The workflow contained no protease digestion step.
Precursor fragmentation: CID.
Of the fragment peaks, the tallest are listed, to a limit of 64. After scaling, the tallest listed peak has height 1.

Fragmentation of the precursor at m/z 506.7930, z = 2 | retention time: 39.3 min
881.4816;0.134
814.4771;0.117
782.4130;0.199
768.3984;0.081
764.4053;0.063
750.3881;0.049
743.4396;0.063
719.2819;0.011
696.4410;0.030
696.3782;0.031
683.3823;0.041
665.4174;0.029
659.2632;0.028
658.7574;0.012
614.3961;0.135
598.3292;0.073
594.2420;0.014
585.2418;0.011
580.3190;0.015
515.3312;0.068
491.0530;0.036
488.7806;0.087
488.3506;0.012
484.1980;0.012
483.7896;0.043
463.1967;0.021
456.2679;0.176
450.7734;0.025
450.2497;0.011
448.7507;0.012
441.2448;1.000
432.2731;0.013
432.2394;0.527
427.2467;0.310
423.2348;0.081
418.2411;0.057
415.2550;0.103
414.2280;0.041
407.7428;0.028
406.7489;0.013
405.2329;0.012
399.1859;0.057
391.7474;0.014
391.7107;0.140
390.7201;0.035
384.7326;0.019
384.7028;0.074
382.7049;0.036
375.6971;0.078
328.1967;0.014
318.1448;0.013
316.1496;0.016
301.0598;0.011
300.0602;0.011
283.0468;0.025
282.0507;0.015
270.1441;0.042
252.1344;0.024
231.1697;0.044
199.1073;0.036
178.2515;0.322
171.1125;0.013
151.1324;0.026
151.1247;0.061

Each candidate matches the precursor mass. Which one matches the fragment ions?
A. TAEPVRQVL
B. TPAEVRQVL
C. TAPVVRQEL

B: TPAEVRQVL. Totals of matched b and y ions: 9 for A, 14 for B and 5 for C.

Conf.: 99%
Explained peaks:
231.1697: y2
515.3312: y4
614.3961: y5
743.4396: y6
814.4771: y7
407.7428: y7(2+)
456.2679: y8(2+)
199.1073: b2
270.1441: b3
399.1859: b4
782.4130: b7
391.7107: b7(2+)
881.4816: b8
441.2448: b8(2+)
252.1344: b3-H2O
764.4053: b7-H2O
382.7049: b7-H2O(2+)
432.2394: b8-H2O(2+)
171.1125: a2